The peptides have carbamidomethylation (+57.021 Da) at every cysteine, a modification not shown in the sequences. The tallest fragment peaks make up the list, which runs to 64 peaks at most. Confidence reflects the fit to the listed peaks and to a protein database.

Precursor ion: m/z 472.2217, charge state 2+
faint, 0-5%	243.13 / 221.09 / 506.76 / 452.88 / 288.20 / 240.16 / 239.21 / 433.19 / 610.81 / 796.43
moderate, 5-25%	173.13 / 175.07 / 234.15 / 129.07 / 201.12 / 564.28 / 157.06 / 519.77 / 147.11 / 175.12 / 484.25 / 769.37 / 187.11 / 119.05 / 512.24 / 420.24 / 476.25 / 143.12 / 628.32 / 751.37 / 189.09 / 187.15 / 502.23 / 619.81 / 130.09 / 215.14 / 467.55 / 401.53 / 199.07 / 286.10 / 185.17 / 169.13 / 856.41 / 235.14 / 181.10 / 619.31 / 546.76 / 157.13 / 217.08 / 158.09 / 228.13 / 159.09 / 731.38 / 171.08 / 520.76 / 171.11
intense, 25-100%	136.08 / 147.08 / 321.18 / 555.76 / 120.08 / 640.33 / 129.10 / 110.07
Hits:
- SSEGYVSSK (confident)
Modifications: none
Elemental formula: C39H62N10O17
Theoretical neutral mass: 942.4294 Da
Error: -0.6 ppm
Share of listed intensity explained: 48%
Backbone bonds with an ion: 7 of 8
Source protein: Polymeric immunoglobulin receptor (PIGR, P01833)
Location: 69-77
Taxon: Homo sapiens
Termini: one end was not made by the enzyme
Ions assigned: 136.08: imm Y; 147.08: a2; 321.18: y3; 640.33: y6; 129.10: y1-H2O; 175.07: b2; 234.15: y2; 157.06: b2-H2O; 147.11: y1; 769.37: y7; 187.11: internal VS; 420.24: y4; 751.37: y7-H2O; 189.09: internal SE-CO; 130.09: y1-NH3; 199.07: internal SE-H2O; 286.10: b3-H2O; 856.41: y8; 217.08: internal SE; 221.09: internal GY

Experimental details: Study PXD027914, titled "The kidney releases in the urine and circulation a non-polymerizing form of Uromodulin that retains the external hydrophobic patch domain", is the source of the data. The sample originates from Homo sapiens. Sample details: material: urine; method: Orbitrap Exploris 480, FAIMS 3 compensation voltages, 180 min gradient. For digestion, trypsin was used. Note that fragmentation was by HCD.